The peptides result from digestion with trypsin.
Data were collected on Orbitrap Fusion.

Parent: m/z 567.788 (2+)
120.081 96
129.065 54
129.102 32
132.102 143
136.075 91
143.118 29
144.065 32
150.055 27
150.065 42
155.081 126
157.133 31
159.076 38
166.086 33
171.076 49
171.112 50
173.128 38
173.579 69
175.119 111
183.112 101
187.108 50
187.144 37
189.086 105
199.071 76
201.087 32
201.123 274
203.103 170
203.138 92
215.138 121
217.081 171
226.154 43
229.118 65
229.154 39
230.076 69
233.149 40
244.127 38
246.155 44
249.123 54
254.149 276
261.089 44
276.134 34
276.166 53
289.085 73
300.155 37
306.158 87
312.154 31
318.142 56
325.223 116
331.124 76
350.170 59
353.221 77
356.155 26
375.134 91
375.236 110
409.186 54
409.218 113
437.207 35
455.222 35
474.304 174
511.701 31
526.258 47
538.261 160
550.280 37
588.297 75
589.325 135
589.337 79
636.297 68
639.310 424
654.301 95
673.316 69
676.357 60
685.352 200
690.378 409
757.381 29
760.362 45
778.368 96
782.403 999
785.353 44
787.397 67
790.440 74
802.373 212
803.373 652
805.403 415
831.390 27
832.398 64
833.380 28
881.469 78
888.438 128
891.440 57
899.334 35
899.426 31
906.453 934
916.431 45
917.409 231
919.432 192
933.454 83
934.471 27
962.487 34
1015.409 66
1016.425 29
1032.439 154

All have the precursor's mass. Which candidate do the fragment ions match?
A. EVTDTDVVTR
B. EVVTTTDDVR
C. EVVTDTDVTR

Option A.

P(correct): 99%
Ions assigned: 175.119 = y1; 201.123 = a2; 229.118 = b2; 276.166 = y2; 312.154 = b3-H2O; 375.236 = y3; 474.304 = y4; 589.325 = y5; 690.378 = y6; 787.397 = y7-H2O; 805.403 = y7; 888.438 = y8-H2O; 906.453 = y8